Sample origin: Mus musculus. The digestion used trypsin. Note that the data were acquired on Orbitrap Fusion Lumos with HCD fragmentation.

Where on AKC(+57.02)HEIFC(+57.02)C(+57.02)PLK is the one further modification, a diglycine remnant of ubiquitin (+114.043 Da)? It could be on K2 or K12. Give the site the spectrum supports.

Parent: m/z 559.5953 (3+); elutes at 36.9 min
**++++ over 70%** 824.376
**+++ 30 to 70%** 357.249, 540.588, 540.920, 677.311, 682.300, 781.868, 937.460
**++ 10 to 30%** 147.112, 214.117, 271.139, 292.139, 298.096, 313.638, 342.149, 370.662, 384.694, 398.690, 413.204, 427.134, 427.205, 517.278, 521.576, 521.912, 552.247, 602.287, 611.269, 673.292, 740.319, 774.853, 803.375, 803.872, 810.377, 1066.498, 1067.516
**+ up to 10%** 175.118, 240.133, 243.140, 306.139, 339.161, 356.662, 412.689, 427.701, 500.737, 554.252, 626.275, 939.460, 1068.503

The modification is assigned to K2: AK(+114.04)C(+57.02)HEIFC(+57.02)C(+57.02)PLK. For y5 at 677.311, y10++ at 682.300 and y6 at 824.376, K2 gives a match and placement on K12 gives none.

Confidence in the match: 99%
Interpreted peaks: 147.112 y1, 298.096 int(C(+57.02)H), 306.139 b4++, 339.161 y5++, 357.249 y3, 370.662 b5++, 412.689 y6++, 427.205 b6++, 500.737 b7++, 517.278 y4, 602.287 y9++, 611.269 b4, 673.292 y10-H2O++, 677.311 y5, 682.300 y10++, 740.319 b5, 803.375 y11++, 803.872 y11++ isotope, 824.376 y6, 937.460 y7, 1066.498 y8